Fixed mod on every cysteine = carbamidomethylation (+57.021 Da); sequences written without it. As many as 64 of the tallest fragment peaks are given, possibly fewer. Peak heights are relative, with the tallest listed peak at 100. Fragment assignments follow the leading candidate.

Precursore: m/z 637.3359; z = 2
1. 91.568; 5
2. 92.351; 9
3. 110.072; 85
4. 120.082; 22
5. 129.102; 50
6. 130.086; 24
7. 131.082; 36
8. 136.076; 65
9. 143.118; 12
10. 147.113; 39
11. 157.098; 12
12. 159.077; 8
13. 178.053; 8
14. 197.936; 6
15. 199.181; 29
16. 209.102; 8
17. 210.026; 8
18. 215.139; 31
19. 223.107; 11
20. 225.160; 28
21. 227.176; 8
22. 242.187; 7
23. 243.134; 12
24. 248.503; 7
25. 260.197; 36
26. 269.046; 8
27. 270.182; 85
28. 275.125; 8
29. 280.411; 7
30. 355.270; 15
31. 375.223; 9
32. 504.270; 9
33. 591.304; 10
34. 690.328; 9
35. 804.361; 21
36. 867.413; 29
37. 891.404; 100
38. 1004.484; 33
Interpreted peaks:
* 147.11 = y1 +K
* 260.20 = y2 +I
* 375.22 = y3 +D
* 504.27 = y4 +E
* 690.33 = y6 +GE
* 804.36 = y7 +N
* 891.40 = y8 +S
* 1004.48 = y9 +L
* 157.10 = b2 +VG
* 270.18 = b3 +L
* 130.09 = y1-NH3
* 129.10 = a2
* 242.19 = a3
* 199.18 = internal LL-CO
* 227.18 = internal LL
Putative IDs:
- VGLLSNGEEDIK 99%
Modified residues: none
Elemental formula: C54H92N14O21
Mass error: +0.9 ppm
Protein match: Phosphate acyltransferase (plsX, O24993)
Stretches of unproven order: V1-G2, G7-E8

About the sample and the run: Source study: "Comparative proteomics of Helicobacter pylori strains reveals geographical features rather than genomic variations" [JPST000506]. Recorded for this sample: organism: Helicobacter pylori. The peptides result from digestion with trypsin.